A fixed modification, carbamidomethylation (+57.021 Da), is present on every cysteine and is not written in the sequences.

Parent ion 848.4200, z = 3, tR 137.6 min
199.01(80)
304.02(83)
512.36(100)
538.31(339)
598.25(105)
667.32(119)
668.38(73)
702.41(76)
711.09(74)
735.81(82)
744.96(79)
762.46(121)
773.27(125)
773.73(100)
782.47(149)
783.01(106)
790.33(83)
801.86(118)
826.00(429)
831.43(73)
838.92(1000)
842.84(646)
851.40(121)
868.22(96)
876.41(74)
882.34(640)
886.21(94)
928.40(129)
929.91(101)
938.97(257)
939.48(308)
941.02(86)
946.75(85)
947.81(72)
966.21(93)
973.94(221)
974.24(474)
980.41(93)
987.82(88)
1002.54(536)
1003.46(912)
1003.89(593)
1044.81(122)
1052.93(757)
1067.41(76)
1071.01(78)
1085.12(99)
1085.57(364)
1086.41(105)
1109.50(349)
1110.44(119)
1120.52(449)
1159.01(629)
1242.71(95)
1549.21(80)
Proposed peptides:
1. LLVITGPCSIHNEEEALEYAER (0.99)
Modified residues: only the fixed ones; Calculated monoisotopic mass: 2542.2374 Da; Precursor error: +0.3 ppm; Share of listed intensity explained: 60%; Cleavages seen: 13 of 21; Species: Desulfococcus multivorans
Interpreted peaks:
* 304.02 = y2
* 538.31 = y4
* 667.32 = y5
* 851.40 = y7
* 980.41 = y8
* 1109.50 = y9
* 801.86 = y13++
* 974.24 = y16++
* 1002.54 = y17++
* 1052.93 = y18++
* 702.41 = y18+++
* 1159.01 = y20++
* 782.47 = b14++
* 882.34 = b16++
* 938.97 = b17++
* 1003.46 = b18++
* 1085.12 = b19++
* 1120.52 = b20++
* 762.46 = y6-H2O
* 929.91 = b17-H2O++
* 199.01 = a2
* 512.36 = a5
* 773.27 = y20+++ or b14-H2O++
* 842.84 = precursor-H2O+++
* 1110.44 = y9 isotope

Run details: The sample originates from Desulfococcus multivorans DSM 2059. Experimental condition: strain: 1be1 (DSM 2059); material: cells; extract: whole-cell lysate, tryptic digest (soluble proteins, shotgun). Peptides were produced with trypsin as the protease. The instrument used was Bruker Daltonics amaZon series. Fragment masses are of low resolution, good to about 0.5 m/z.